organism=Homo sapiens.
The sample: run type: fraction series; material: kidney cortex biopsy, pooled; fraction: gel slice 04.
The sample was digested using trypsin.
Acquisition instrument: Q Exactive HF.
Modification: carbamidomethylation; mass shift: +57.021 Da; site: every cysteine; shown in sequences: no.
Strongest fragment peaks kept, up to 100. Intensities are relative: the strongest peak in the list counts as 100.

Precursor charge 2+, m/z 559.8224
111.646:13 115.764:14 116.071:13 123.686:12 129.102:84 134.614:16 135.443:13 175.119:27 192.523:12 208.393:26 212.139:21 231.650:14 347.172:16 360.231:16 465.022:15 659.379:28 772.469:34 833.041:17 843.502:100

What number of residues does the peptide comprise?
The peptide has 10 residues.

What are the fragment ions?
175.119 = y1, 360.231 = y3, 659.379 = y6, 772.469 = y7, 843.502 = y8, 347.172 = b3, 212.139 = b2-CH4SO

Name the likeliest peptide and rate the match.
M(+15.99)KALAVEGKR
Reliability: 0.99
Could also be: nothing close

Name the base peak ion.
The m/z 843.502 peak is y8, meaning the last 8 residues (ALAVEGKR), charge 1+.

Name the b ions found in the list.
b3.

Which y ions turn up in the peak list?
y1, y3, y6, y7 and y8.